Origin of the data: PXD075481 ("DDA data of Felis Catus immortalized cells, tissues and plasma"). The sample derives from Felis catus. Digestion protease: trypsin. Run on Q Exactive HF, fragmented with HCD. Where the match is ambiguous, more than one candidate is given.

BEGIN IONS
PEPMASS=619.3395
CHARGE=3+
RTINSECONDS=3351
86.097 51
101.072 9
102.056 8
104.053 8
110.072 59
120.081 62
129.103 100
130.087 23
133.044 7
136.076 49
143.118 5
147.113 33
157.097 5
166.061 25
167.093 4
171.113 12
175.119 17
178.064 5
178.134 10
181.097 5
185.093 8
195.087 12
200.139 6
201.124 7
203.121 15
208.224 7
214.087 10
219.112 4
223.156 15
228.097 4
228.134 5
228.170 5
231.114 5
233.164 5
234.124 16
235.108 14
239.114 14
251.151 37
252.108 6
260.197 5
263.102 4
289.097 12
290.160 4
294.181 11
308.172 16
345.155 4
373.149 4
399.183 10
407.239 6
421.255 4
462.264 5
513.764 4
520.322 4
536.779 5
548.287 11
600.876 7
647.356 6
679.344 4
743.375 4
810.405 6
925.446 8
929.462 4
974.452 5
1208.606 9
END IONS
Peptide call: LHGLVKPSVDYVC[Carbamidomethyl]QLK
Conf.: firm
Theoretical neutral mass: 1855.0026 Da
Precursor mass error: -3.2 ppm
Explained intensity: 53%
Backbone bonds with an ion: 10 of 15
Taxon: Felis catus
Precursor neutral mass: 1854.997 Da
Marked peaks: Imm-L/I at 86.097, Imm-Q at 101.072, Imm-H at 110.072, y1-H2O at 129.103, y1-NH3 at 130.087, Imm-C(cam) at 133.044, Imm-Y at 136.076, y1 at 147.113, a2 at 223.156, b2 at 251.151, y2 at 260.197, b3-H2O at 290.160, b3 at 308.172, HGLV internal at 407.239, b4 at 421.255, b5 at 520.322, y4 at 548.287, y5 at 647.356, y7 at 925.446, y10 at 1208.606